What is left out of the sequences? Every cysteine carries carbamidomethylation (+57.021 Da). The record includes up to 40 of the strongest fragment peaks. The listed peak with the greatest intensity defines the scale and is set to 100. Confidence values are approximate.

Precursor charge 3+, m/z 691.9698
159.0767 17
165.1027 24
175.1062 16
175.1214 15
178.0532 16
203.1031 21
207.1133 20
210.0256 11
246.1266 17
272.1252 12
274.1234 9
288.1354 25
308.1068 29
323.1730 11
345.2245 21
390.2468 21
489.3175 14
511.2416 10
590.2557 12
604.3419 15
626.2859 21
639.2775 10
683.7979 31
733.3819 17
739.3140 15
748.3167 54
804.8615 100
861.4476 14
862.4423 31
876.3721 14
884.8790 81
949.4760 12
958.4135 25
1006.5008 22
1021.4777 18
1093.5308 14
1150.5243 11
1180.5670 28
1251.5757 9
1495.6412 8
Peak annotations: {"y1 +R": 175.1214, "y3 +SK": 390.2468, "y4 +V": 489.3175, "y5 +D": 604.3419, "y6 +E": 733.3819, "y7 +Q": 861.4476, "y8 +C": 1021.4777, "y8^2": 511.2416, "y9 +E": 1150.5243, "y10 +T": 1251.5757, "y10^2": 626.2859, "y11^2 +D": 683.7979, "y12 +E": 1495.6412, "y12^2": 748.3167, "y13^2 +L": 804.8615, "y14^2 +C": 884.8790, "y14^3": 590.2557, "y15^2 +F": 958.4135, "y15^3": 639.2775, "b2 +AS": 159.0767, "y12-H2O^2": 739.3140, "y14-NH3^2": 876.3721, "b3-H2O": 288.1354, "internal-CL-CO": 246.1266, "internal-CL": 274.1234, "internal-FC": 308.1068}
Proposed peptides: {"ASFCLEDTECQEDVSKR": 0.99}
Modified residues: only the fixed ones | Chemical formula: C83H132N24O34S2 | Monoisotopic mass: 2072.8779 Da | Mass error: +4.6 ppm | Bonds covered: 14 of 16 | Source protein: Lysyl oxidase homolog 3 (LOXL3, P58215) | Position in protein: 635-651 | Neutral mass: 2072.888 Da | Order taken from the database: A1-S2, S15-K16

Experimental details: The sample material stems from Homo sapiens. The study asks whether fibronectin fibril formation starts with an enzyme-dependent step before force transmission, namely fibronectin oxidation by lysyl oxidase family members. Mass spectrometry was used to detect oxidation of lysine residues on fibronectin. The proteins were cleaved with trypsin. The fragments were produced by HCD.